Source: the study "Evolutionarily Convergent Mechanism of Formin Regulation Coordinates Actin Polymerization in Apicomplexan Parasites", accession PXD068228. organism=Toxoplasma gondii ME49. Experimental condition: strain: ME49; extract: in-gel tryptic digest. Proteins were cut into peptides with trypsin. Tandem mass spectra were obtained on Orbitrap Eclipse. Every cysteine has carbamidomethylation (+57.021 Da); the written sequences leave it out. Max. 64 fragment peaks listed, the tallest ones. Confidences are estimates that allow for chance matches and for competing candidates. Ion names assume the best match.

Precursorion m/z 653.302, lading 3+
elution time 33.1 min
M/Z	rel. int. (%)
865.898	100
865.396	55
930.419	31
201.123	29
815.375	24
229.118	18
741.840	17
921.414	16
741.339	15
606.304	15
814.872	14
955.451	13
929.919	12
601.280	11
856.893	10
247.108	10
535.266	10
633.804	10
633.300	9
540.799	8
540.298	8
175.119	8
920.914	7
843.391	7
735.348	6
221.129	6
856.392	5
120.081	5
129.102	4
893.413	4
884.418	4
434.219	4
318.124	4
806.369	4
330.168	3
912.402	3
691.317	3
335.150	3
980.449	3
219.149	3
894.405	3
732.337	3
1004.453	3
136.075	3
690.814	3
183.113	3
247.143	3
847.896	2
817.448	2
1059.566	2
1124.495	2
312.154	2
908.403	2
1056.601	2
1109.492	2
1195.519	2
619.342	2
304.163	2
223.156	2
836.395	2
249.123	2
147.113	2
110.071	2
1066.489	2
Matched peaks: 175.119 is y1 +R, 335.150 is y2 +C, 434.219 is y3 +V, 535.266 is y4 +T, 606.304 is y5 +A, 735.348 is y6 +E, 836.395 is y7 +T, 893.413 is y8 +G, 980.449 is y9 +S, 1109.492 is y10 +E, 633.300 is y11 2+ +R, 690.814 is y12 2+ +D, 741.339 is y13 2+ +T, 814.872 is y14 2+ +F, 865.396 is y15 2+ +T, 929.919 is y16 2+ +E, 229.118 is b2 +VE, 330.168 is b3 +T, 318.124 is y2-NH3, 732.337 is y13-H2O 2+, 856.392 is y15-H2O 2+, 920.914 is y16-H2O 2+, 312.154 is b3-H2O, 201.123 is a2, 221.129 is int TF-CO, 249.123 is int TF, 120.081 is immonium F, 633.804 is y11 2+ M+1, 691.317 is y12 2+ M+1, 741.840 is y13 2+ M+1, 815.375 is y14 2+ M+1, 856.893 is y15-H2O 2+ M+1, 865.898 is y15 2+ M+1
Assignment: VETFTDRESGTEATVCR
Chance of being right: 0.99
Chemical formula: C79H128N24O32S
Bonds covered: 16 of 16
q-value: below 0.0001
From protein: Replication factor C subunit 5, putative (TGME49_273950, A0A125YX48)